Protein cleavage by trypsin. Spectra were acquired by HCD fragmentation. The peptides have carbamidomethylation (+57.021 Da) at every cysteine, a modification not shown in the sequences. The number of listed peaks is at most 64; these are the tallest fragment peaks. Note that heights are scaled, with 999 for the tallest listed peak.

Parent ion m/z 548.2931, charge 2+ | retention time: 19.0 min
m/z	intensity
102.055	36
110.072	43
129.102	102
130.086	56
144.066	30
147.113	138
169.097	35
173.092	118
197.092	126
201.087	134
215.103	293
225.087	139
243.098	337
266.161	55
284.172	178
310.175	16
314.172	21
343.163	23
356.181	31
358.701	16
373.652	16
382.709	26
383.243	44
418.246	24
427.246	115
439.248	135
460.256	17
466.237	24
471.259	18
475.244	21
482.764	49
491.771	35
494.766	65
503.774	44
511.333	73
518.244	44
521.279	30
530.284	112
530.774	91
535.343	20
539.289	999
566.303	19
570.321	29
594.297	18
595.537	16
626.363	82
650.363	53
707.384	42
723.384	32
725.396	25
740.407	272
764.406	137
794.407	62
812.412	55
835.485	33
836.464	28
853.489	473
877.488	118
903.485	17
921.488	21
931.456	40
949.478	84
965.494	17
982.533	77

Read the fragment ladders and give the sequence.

Precursor m/z 548.2931 at 2+ works out to 1094.572 Da neutral mass.

From a start of water plus a proton (19.018), the y ions read from the C-terminal end:
y1 147.113: +128.095 = K
y2 284.172: +137.059 = H
y3 383.243: +99.071 = V
y4 511.333: +128.090 = K
y5 626.363: +115.030 = D
y6 740.407: +114.044 = N
y7 853.489: +113.082 = L/I
y8 982.533: +129.044 = E
Subtract the last y ion from the whole peptide (MH+): 113.05 = A with the terminal +42.01

For the b series, read from the N-terminus and start from a proton (1.007):
b2 243.098: +242.091 = a mass that would fit N + Q
b3 356.181: +113.083 = L/I
b 812.412: +456.231 = a gap, not read here
b 949.478: +137.066 = H
How far from the last b ion to MH+ minus water? 128.09 = K

[Acetyl]-AELNDKVHK matches; calculated mass 1094.572 Da. The steps do not tell L from I, so the letters chosen there are not shown by the ladders.

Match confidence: 99%
Fragment ions: 102.06 [immonium E]; 110.07 [immonium H]; 129.10 [y(1)-H2O]; 130.09 [y(1)-NH3]; 147.11 [y(1)]; 215.10 [a(2)]; 225.09 [b(2)-H2O]; 243.10 [b(2)]; 266.16 [y(2)-H2O]; 284.17 [y(2)]; 343.16 [LND internal]; 356.18 [b(3)]; 383.24 [y(3)]; 418.25 [y(7)-H2O²⁺]; 427.25 [y(7)²⁺]; 466.24 [b(8)-H2O²⁺]; 471.26 [LNDK internal]; 475.24 [b(8)²⁺]; 482.76 [y(8)-H2O²⁺]; 491.77 [y(8)²⁺]; 511.33 [y(4)]; 539.29 [p-H2O²⁺]; 626.36 [y(5)]; 723.38 [y(6)-NH3]; 740.41 [y(6)]; 794.41 [b(7)-H2O]; 812.41 [b(7)]; 835.49 [y(7)-H2O]; 836.46 [y(7)-NH3]; 853.49 [y(7)]; 931.46 [b(8)-H2O]; 949.48 [b(8)]; 965.49 [y(8)-NH3]; 982.53 [y(8)]